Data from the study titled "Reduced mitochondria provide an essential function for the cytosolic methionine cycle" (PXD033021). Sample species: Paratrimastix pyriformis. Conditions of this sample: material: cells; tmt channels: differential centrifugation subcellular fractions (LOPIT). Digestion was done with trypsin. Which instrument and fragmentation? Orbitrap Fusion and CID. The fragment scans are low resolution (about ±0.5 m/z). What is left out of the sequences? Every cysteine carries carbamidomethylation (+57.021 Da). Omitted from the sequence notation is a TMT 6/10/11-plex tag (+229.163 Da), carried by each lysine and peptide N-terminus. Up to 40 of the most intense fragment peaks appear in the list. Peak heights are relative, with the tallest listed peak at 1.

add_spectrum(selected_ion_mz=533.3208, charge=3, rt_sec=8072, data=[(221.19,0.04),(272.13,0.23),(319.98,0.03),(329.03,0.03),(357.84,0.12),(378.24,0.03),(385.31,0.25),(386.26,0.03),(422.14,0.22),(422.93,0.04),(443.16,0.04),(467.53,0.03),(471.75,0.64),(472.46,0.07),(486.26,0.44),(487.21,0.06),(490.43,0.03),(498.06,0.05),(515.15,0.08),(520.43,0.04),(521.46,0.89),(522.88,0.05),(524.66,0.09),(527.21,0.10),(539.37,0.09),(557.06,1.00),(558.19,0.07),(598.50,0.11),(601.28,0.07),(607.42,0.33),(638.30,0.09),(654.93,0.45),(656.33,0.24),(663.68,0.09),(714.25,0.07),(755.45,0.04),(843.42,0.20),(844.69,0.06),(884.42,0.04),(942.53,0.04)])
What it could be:
1. GSNLLEVVATLPR (secure)
Molecular formula: C68[13C]4H125N18[15N]O21 | Calculated monoisotopic mass: 1596.9402 Da | Matched intensity: 88% | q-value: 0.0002 | Organism: Paratrimastix pyriformis
Assigned peaks: b9(2+) 557.06 | b8(2+) 521.46 | b7(2+) 471.75 | b11-18(2+) 654.93 | y4 486.26 | b10(2+) 607.42 | y3 385.31 | y6 or y12(2+) 656.33 | y2 272.13 | b6(2+) 422.14 | b6 843.42 | b5(2+) 357.84 | b10-18(2+) 598.50 | parent-18(3+) 527.21 | b11(2+) 663.68 | y6-18 638.30 | b4 601.28 | b5 714.25 | y4 13C 487.21 | y7 755.45 | y8 884.42 | b7 942.53 | y3 13C 386.26 | y7(2+) 378.24 | y9-18(2+) 490.43